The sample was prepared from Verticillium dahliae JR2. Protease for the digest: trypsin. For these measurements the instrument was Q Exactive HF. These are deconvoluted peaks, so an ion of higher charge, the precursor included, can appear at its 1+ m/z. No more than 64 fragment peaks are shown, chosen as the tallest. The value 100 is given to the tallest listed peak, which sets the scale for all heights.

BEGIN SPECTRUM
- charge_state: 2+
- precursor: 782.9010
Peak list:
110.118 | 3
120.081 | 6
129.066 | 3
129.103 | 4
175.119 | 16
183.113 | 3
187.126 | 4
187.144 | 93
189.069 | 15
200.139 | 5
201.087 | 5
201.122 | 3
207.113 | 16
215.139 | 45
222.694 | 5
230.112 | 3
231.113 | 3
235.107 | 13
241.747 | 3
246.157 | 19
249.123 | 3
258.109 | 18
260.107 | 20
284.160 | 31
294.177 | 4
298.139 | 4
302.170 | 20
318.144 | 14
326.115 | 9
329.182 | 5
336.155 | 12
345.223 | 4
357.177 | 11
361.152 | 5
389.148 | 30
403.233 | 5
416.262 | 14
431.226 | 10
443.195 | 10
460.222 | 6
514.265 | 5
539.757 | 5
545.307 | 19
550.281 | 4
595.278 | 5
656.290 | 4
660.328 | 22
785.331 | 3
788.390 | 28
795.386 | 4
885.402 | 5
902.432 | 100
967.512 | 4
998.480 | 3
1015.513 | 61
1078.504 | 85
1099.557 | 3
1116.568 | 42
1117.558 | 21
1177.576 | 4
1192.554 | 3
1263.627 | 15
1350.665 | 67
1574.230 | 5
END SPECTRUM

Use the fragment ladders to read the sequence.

The precursor is at m/z 782.9010, its charge is 2+, and its neutral mass is 1563.787 Da.

y ladder from the C-terminus, baseline water + proton = 19.018:
y1 175.119: +156.101 = R
y2 246.157: +71.038 = A
y3 345.223: +99.066 = V
y4 416.262: +71.039 = A
y5 545.307: +129.045 = E
y6 660.328: +115.021 = D
y7 788.390: +128.062 = Q
y8 902.432: +114.042 = N
y9 1015.513: +113.081 = L/I
y10 1116.568: +101.055 = T
y11 1263.627: +147.059 = F
y12 1350.665: +87.038 = S
Delta (MH+ - last y): 214.13 = a mass that would fit L/I + T

b ions, from the N-terminus, starting at a proton (1.007):
b2 215.139: +214.132 = a mass that would fit L/I + T
b3 302.170: +87.031 = S
b5 550.281: +248.111 = a mass that would fit F + T

What the steps support is <214.132>SFTLNQDEAVAR; they leave the rest open. Any L could be I.

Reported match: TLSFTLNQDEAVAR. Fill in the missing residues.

The gap of 214.132 is TL, calculated 214.132.
The whole peptide comes to 1563.789 Da, against 1563.787 measured.

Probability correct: 0.99
Fragment matches: 120.081 is immonium F; 175.119 is y1; 183.113 is internal LS-H2O; 187.144 is a2; 201.087 is internal EA; 201.122 is internal LS; 207.113 is internal SF-CO; 215.139 is b2; 231.113 is internal FT-H2O; 235.107 is internal SF; 246.157 is y2; 249.123 is internal FT; 284.160 is b3-H2O; 302.170 is b3; 318.144 is internal SFT-H2O; 329.182 is internal TLN; 336.155 is internal SFT; 345.223 is y3; 416.262 is y4; 431.226 is b4-H2O; 545.307 is y5; 550.281 is b5; 660.328 is y6; 788.390 is y7; 885.402 is y8-NH3; 902.432 is y8; 998.480 is y9-NH3; 1015.513 is y9; 1116.568 is y10; 1263.627 is y11; 1350.665 is y12